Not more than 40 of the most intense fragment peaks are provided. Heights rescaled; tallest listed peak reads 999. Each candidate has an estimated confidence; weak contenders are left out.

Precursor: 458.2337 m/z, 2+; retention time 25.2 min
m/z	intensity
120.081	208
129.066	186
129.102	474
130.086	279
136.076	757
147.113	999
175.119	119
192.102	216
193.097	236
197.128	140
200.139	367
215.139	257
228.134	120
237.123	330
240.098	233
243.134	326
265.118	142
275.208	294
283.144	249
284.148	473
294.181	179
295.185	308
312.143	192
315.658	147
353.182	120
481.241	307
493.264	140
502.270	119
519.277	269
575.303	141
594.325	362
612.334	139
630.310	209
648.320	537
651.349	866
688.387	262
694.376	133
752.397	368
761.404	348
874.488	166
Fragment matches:
y1+ +R	175.119
y5+	651.349
y6+ +T	752.397
b2+ +YT	265.118
a2+	237.123
immonium Y	136.076
What it could be:
1. YTSLM[+31.9898]LR (0.90)
Modifications: dioxidation on M5; Chemical formula: C39H66N10O13S; Theoretical neutral mass: 914.4532 Da; Precursor error: -0.3 ppm; Share of listed intensity explained: 22%; Bonds covered: 3 of 6; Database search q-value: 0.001; Residues the ladder does not order: S3-L6

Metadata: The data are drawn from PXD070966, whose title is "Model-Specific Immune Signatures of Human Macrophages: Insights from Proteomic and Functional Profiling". Material from Homo sapiens was analysed. Conditions of this sample: material: PBMC-derived macrophages; treatment: IFN-gamma; dose: 10 ng/mL; time: 48 h; medium: RPMI-1640 with 5% human serum and M-CSF. Protease used: trypsin. The spectra come from Orbitrap Exploris 480, and fragmentation was by HCD.